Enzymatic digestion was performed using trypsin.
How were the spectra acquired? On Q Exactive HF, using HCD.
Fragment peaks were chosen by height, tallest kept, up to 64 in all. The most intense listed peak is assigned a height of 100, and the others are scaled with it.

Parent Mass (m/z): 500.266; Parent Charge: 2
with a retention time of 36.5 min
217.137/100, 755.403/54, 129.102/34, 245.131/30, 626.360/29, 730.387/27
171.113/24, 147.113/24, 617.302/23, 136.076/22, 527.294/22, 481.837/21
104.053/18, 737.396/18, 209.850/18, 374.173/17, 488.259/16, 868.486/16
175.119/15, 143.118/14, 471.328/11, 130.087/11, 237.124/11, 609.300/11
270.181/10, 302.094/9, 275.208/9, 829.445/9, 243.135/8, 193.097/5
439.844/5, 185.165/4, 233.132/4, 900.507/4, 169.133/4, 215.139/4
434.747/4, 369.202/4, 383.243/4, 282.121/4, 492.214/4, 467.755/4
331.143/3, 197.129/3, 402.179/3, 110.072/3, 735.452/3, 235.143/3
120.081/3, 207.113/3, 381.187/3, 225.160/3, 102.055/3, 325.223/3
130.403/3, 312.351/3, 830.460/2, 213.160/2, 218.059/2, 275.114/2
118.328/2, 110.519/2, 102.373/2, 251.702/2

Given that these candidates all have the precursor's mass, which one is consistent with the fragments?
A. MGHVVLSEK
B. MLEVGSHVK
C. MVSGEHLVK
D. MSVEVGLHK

Answer B: MLEVGSHVK.

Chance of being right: 0.99
Assigned peaks: 102.055 [Imm-E], 104.053 [Imm-M], 110.072 [Imm-H], 129.102 [y1-H2O], 130.087 [y1-NH3], 147.113 [y1], 215.139 [int LE-CO], 217.137 [a2], 243.135 [int LE], 245.131 [b2], 282.121 [int GSH], 369.202 [y7-H2O++], 374.173 [b3], 381.187 [int VGSH], 383.243 [y3], 434.747 [y8++], 527.294 [y5], 617.302 [b6], 626.360 [y6], 737.396 [y7-H2O], 755.403 [y7], 868.486 [y8]
Likely co-fragmented peptide: VAVLEGQQR (2+), giving 171.113 [b2], 175.119 [y1], 270.181 [b3], 488.259 [y4], 730.387 [y6], 829.445 [y7]